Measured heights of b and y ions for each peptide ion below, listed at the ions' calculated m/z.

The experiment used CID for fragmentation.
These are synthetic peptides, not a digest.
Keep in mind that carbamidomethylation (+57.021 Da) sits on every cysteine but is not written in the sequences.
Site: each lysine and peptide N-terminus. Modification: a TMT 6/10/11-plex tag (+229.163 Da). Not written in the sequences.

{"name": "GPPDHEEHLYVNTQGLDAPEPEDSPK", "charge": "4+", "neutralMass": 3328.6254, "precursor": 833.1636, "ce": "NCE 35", "mz_array": [1102.035, 711.346, 735.025, 1215.082, 924.098, 451.245, 564.293, 901.483, 564.767, 1127.578, 1066.516, 810.391, 473.328, 635.309, 1128.527, 560.361, 1009.003, 675.387, 752.375, 599.811, 804.430, 376.276, 616.302, 673.004, 767.376, 621.309, 657.325, 702.841, 809.397, 885.756, 952.460, 1030.525, 596.324, 713.867, 742.378, 859.920, 1198.615, 1313.642], "intensity_array": [999, 599, 599, 400, 390, 380, 290, 290, 240, 240, 210, 170, 140, 140, 130, 110, 110, 80, 80, 60, 50, 40, 40, 40, 40, 30, 30, 30, 30, 30, 30, 20, 10, 10, 10, 10, 10, 10], "assignment": ["b18²⁺", "b17³⁺", "b18³⁺", "b20²⁺", "b23³⁺", "y6²⁺", "y8²⁺", "y6", "b8²⁺", "y8", "b17²⁺", "b20³⁺", "y2", "b15³⁺", "b8", "y3", "b16²⁺", "y4", "b11²⁺", "y9²⁺", "y5", "y1", "b14³⁺", "b16³⁺", "b19³⁺", "b9²⁺", "y10²⁺", "b10²⁺", "b12²⁺", "b22³⁺", "b15²⁺", "y7", "b4", "y11²⁺", "y12²⁺", "b13²⁺", "y9", "y10"]}

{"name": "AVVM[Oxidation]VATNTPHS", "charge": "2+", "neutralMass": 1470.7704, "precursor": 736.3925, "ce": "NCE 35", "mz_array": [1132.623, 683.871, 727.337, 340.162, 1031.576, 816.485, 917.533, 646.380, 499.344, 400.276, 745.448, 656.300, 301.207, 243.109, 555.252, 441.209, 1072.509, 826.405, 973.441, 1171.578, 1229.676, 586.292], "intensity_array": [999, 759, 549, 529, 300, 260, 180, 170, 160, 140, 140, 130, 90, 80, 70, 60, 60, 50, 50, 40, 20, 10], "assignment": ["b9", "b11²⁺", "y7", "y3", "b8", "b6", "b7", "b4", "b3", "b2", "b5", "y6", "b1", "y2", "y5", "y4", "y10", "y8", "y9", "y11", "b10", "y11²⁺"]}

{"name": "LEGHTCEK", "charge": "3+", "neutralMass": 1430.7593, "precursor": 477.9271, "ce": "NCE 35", "mz_array": [383.702, 666.377, 505.318, 665.349, 376.276, 333.692, 529.318, 766.397, 464.231, 528.753, 767.425, 333.178, 343.254, 452.231, 545.263], "intensity_array": [999, 889, 839, 739, 579, 490, 320, 300, 220, 160, 140, 120, 90, 70, 20], "assignment": ["y4²⁺", "b4", "y2", "y3", "y1", "b4²⁺", "b3", "y4", "b6²⁺", "b7²⁺", "b5", "y3²⁺", "b1", "y5²⁺", "y7²⁺"]}

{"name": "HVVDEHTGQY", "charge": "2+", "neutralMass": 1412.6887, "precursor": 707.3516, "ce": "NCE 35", "mz_array": [680.393, 616.815, 946.494, 524.275, 809.435, 734.310, 552.785, 473.751, 565.366, 468.209, 605.268, 1047.542, 367.229, 466.298, 948.406, 849.337, 474.707, 1104.564, 310.140, 425.172], "intensity_array": [999, 909, 450, 390, 250, 240, 200, 160, 120, 110, 100, 100, 90, 90, 70, 60, 50, 50, 40, 10], "assignment": ["b4", "b9²⁺", "b6", "b7²⁺", "b5", "y6", "b8²⁺", "b6²⁺", "b3", "y4", "y5", "b7", "b1", "b2", "y8", "y7", "y8²⁺", "b8", "y2", "y7²⁺"]}

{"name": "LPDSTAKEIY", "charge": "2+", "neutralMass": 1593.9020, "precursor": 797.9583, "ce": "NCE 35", "mz_array": [1252.662, 650.879, 1040.583, 707.421, 555.334, 343.254, 586.358, 852.503, 626.835, 781.466, 953.551, 642.366, 743.414, 814.451, 1155.609, 440.307], "intensity_array": [999, 769, 729, 649, 599, 480, 160, 60, 50, 50, 50, 30, 30, 30, 30, 10], "assignment": ["y9", "b8²⁺", "y7", "b9²⁺", "b3", "b1", "b7²⁺", "y5", "y9²⁺", "y4", "y6", "b4", "b5", "b6", "y8", "b2"]}

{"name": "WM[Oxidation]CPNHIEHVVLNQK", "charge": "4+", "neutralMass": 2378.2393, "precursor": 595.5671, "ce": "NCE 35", "mz_array": [824.900, 725.831, 731.461, 775.366, 504.334, 881.442, 657.302, 830.530, 938.463, 520.633, 654.896, 416.250, 465.303, 592.781, 606.328, 934.411, 1184.554], "intensity_array": [999, 646, 588, 490, 274, 274, 176, 98, 98, 59, 39, 20, 20, 20, 20, 20, 20], "assignment": ["b11²⁺", "b9²⁺", "y4", "b10²⁺", "y2", "b12²⁺", "b8²⁺", "y5", "b13²⁺", "y11³⁺", "y9²⁺", "b1", "y6²⁺", "b7²⁺", "y13³⁺", "b5", "b7"]}

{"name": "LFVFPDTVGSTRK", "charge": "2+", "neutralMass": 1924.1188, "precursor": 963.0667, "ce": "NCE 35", "mz_array": [977.594, 948.539, 589.391, 490.323, 1336.742, 1189.674, 736.460, 1582.879, 376.276, 1435.811, 791.943, 489.301, 775.432, 343.254, 876.546, 546.814, 777.478, 718.409, 532.377, 833.512, 595.341, 668.875, 1549.858, 1092.621, 438.777, 633.424, 720.457, 1148.655, 1205.677], "intensity_array": [999, 864, 810, 797, 648, 580, 567, 459, 446, 446, 364, 324, 270, 243, 189, 162, 162, 122, 108, 108, 95, 81, 81, 67, 40, 40, 40, 40, 40], "assignment": ["y7", "b6", "b3", "b2", "y10", "y9", "b4", "y12", "y1", "y11", "y12²⁺", "y7²⁺", "b12²⁺", "b1", "y6", "y8²⁺", "y5", "y11²⁺", "y2", "b5", "y9²⁺", "y10²⁺", "b12", "y8", "y6²⁺", "y3", "y4", "b8", "b9"]}

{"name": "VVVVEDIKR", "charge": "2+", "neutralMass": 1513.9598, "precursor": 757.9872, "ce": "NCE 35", "mz_array": [645.461, 870.513, 1186.736, 428.307, 329.239, 527.375, 988.599, 1087.667, 626.444, 889.530, 1340.855, 670.931, 532.377, 593.871, 983.597, 544.337, 380.748], "intensity_array": [999, 834, 494, 391, 340, 319, 288, 278, 258, 175, 175, 134, 41, 41, 41, 31, 10], "assignment": ["y3", "b6", "y8", "b2", "b1", "b3", "y6", "y7", "b4", "y5", "b8", "b8²⁺", "y2", "y8²⁺", "b7", "y7²⁺", "y4²⁺"]}

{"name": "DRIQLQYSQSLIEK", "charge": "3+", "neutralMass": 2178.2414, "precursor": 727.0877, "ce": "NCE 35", "mz_array": [618.402, 781.430, 505.318, 837.972, 818.518, 902.494, 376.276, 492.295, 681.372, 731.486, 617.343, 918.033, 983.584, 1033.609, 573.827, 345.197, 946.577, 1146.647, 839.982, 855.525, 1196.672, 1233.679, 371.724, 742.441, 501.298, 614.382, 1361.737, 251.153, 428.266, 598.840, 724.888, 1448.770, 1561.854, 1324.731], "intensity_array": [999, 819, 769, 589, 460, 370, 360, 360, 320, 230, 200, 180, 140, 130, 120, 90, 80, 80, 70, 70, 60, 60, 50, 50, 30, 30, 30, 20, 20, 20, 20, 20, 20, 10], "assignment": ["y3", "b11²⁺", "y2", "b12²⁺", "y5", "b13²⁺", "y1", "b6²⁺", "b9²⁺", "y4", "b8²⁺", "y13²⁺", "b6", "y7", "b7²⁺", "b1", "y6", "b7", "y12²⁺", "b5", "y8", "b8", "b4²⁺", "b4", "b2", "b3", "b9", "b2²⁺", "b5²⁺", "y8²⁺", "b10²⁺", "b10", "b11", "y9"]}

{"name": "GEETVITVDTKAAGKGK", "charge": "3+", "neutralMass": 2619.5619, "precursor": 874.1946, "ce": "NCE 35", "mz_array": [724.482, 851.985, 847.577, 1173.620, 816.466, 376.276, 858.477, 831.529, 745.393, 673.958, 646.325, 781.995, 989.651, 1094.643, 938.595, 959.525, 433.297, 918.614, 1103.175, 1123.154, 545.277, 790.555, 416.234, 887.504, 1038.653, 1058.593, 988.130, 1167.696, 1274.668, 424.292, 882.053, 287.192, 916.014, 1346.909, 495.329, 1447.956, 1562.983], "intensity_array": [999, 839, 310, 300, 260, 250, 230, 210, 140, 130, 120, 120, 110, 110, 100, 100, 90, 90, 90, 80, 70, 70, 60, 60, 60, 60, 50, 40, 40, 30, 30, 20, 20, 20, 10, 10, 10], "assignment": ["y8²⁺", "b12²⁺", "y4", "b9", "b11²⁺", "y1", "b6", "y10²⁺", "b5", "y7²⁺", "b4", "y9²⁺", "y6", "b15²⁺", "y12²⁺", "b7", "y2", "y5", "y15²⁺", "b16²⁺", "b3", "y3", "b2", "b13²⁺", "y14²⁺", "b8", "y13²⁺", "y16²⁺", "b10", "y4²⁺", "y11²⁺", "b1", "b14²⁺", "y7", "y6²⁺", "y8", "y9"]}